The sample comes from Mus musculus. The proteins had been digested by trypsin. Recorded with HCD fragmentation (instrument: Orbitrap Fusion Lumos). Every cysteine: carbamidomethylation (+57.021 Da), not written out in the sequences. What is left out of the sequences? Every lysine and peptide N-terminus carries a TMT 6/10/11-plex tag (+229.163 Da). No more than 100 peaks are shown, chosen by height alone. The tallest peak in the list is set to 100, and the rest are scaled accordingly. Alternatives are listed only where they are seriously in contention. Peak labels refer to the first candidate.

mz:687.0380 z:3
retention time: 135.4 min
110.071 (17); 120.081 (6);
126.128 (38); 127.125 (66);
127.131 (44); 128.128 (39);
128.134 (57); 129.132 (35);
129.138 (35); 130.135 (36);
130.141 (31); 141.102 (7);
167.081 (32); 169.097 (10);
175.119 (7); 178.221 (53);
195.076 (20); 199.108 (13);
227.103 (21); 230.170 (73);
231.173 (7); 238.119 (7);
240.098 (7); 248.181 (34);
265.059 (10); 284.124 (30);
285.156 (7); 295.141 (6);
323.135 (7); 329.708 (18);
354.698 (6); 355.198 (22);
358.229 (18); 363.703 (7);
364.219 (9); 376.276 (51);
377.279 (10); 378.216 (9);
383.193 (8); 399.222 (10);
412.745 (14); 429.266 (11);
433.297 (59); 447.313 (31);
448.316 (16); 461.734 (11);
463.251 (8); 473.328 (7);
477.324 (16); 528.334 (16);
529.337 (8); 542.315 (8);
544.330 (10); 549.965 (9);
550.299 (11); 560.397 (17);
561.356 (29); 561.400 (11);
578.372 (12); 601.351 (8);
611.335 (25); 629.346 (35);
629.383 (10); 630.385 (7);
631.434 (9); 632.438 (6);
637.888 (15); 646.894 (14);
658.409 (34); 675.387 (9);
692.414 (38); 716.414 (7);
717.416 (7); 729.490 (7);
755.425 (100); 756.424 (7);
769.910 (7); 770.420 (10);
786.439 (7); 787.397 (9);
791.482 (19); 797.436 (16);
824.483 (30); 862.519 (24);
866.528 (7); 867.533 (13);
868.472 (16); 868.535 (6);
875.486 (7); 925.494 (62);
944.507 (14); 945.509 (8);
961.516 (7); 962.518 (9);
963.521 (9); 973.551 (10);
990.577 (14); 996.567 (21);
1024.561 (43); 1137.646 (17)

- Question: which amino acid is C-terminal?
  It is lysine (K).

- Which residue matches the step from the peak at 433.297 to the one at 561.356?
  Measured gap 128.059 versus residue mass 128.059: a match to glutamine (Q).

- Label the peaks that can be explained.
  230.170: cleaved tag, 127.125: reporter ion, 925.494: b9, 433.297: y2, 128.134: reporter ion, 376.276: y1, 127.131: reporter ion, 1024.561: b10, 128.128: reporter ion, 126.128: reporter ion, 130.135: reporter ion, 629.346: b5, 129.132: reporter ion, 129.138: reporter ion, 658.409: y4, 130.141: reporter ion, 824.483: y6-H3PO4, 561.356: y3, 611.335: b5-H2O, 996.567: a10, 329.708: y4(2+), 358.229: b2, 1137.646: b11, 797.436: b7, 868.472: b8, 412.745: y6-H3PO4(2+), 461.734: y6(2+), 377.279: y1 iso1, 544.330: y3-NH3, 364.219: y5-H3PO4(2+), 601.351: a5, 542.315: b4, 231.173: cleaved tag iso1

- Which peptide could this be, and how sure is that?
  GAPSSPAAGVLPS(ph)PQGK (confidence 99%)

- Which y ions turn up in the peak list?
  y1, y2, y3, y4 and y6.

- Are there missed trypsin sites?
  It has none.

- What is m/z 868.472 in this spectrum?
  m/z 868.472: b8, the first 8 residues (GAPSSPAA), charge 1+.